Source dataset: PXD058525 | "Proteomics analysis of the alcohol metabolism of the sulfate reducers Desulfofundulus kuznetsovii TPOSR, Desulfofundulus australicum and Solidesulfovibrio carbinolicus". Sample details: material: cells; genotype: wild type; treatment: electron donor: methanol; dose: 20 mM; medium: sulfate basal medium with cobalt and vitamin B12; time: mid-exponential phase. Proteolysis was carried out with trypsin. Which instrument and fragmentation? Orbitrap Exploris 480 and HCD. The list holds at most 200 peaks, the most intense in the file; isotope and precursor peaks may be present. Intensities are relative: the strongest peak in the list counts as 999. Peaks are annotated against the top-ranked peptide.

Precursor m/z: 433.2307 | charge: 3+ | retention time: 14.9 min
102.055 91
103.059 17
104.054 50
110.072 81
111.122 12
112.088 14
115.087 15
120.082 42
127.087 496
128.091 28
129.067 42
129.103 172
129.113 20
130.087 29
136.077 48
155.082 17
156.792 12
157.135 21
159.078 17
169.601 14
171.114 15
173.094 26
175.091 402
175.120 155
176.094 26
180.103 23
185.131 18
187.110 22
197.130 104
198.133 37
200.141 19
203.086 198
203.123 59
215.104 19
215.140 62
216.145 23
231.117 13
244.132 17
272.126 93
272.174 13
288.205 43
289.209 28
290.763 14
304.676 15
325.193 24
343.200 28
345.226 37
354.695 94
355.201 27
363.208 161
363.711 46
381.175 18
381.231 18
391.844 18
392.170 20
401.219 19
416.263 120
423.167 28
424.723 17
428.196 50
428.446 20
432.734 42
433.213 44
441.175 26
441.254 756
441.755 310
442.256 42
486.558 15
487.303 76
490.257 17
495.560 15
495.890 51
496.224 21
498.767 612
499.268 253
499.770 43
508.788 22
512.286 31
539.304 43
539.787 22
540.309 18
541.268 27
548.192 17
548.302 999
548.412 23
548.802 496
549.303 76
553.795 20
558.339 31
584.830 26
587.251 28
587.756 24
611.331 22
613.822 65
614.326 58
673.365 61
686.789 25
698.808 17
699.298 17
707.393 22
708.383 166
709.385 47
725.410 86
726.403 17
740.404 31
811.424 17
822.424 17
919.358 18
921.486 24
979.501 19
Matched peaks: y1 at 175.120 | y3 at 401.219 | y6 at 725.410 | y6++ at 363.208 | y8++ at 441.254 | y9++ at 498.767 | y10++ at 548.302 | y11++ at 613.822 | b2 at 203.086 | y4-H2O at 539.304 | y5-NH3 at 611.331 | y6-H2O at 707.393 | y6-NH3 at 708.383 | y6-NH3++ at 354.695 | y9-NH3 at 979.501 | y9-NH3++ at 490.257 | y10-NH3++ at 539.787 | a2 at 175.091 | internal VD-CO at 187.110 | internal VP at 197.130 | internal MV-CO at 203.123 | internal VD at 215.104 | internal MV at 231.117 | internal VDG at 272.126 | imm(E) at 102.055 | imm(M) at 104.054 | imm(R-NH3) at 112.088 | imm(R) at 129.113 | imm(E) iso1 at 103.059 | a2 iso1 at 176.094 | internal VP iso1 at 198.133 | y6++ iso1 at 363.711 | y8++ iso1 at 441.755 | y8++ iso2 at 442.256 | y9++ iso1 at 499.268 | y9++ iso2 at 499.770 | y4-H2O iso1 at 540.309 | y10++ iso1 at 548.802 | y10++ iso2 at 549.303 | y11++ iso1 at 614.326 | y6-NH3 iso1 at 709.385
Suggested sequence: AMVDGVPARPER
Probability: 99%
Calculated mass: 1296.6609 Da
Precursor error: +7.2 ppm
Residues whose order the peaks leave open: G5-V6, P7-R9, P10-E11
Apparently also in the isolation window: KAPGTGIDAAAVAR [z=3] - b2 at 200.141 | y3 at 345.226 | y4 at 416.263 | y5 at 487.303 | b6 at 512.286 | y6 at 558.339 | y7 at 673.365